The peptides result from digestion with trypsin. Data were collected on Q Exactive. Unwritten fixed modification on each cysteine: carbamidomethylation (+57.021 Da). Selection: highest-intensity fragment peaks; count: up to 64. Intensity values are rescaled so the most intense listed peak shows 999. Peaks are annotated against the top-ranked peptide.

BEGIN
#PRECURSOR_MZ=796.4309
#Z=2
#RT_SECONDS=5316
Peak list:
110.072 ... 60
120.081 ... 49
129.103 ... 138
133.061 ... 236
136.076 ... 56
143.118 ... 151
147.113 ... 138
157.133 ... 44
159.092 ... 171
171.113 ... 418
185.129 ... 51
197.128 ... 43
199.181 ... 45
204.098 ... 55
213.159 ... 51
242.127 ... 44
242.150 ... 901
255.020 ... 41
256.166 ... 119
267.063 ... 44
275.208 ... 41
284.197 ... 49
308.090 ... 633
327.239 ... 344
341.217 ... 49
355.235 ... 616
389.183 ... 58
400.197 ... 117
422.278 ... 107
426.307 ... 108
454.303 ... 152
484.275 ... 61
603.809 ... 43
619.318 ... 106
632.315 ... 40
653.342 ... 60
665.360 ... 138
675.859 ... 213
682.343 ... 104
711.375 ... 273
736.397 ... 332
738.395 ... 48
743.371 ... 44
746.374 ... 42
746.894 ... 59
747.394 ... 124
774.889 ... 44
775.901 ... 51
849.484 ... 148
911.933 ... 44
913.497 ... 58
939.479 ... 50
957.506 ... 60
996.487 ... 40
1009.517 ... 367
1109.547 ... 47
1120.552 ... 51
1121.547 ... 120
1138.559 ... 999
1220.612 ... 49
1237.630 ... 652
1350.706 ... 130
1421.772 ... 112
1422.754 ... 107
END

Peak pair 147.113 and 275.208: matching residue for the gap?
The difference is 128.095, which corresponds to lysine (K), residue mass 128.095.

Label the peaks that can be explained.
* 147.113 = y1 +K
* 275.208 = y2 +K
* 422.278 = y3 +F
* 665.360 = y5 +NE
* 736.397 = y6 +A
* 849.484 = y7 +I
* 1009.517 = y8 +C
* 1138.559 = y9 +E
* 1237.630 = y10 +V
* 619.318 = y10^2
* 1350.706 = y11 +L
* 675.859 = y11^2
* 711.375 = y12^2 +A
* 746.894 = y13^2 +A
* 171.113 = b2 +VA
* 242.150 = b3 +A
* 355.235 = b4 +L
* 454.303 = b5 +V
* 743.371 = b7 +EC
* 129.103 = y1-H2O
* 1120.552 = y9-H2O
* 1220.612 = y10-NH3
* 143.118 = a2
* 327.239 = a4
* 426.307 = a5
* 157.133 = internal AL-CO
* 185.129 = internal AL
* 213.159 = internal LV
* 256.166 = internal AAL
* 284.197 = internal ALV
* 120.081 = immonium F

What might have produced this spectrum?
VAALVECIANEFKK, 99%

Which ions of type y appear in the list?
y1, y2, y3, y5, y6, y7, y8, y9, y10, y11, y12 and y13.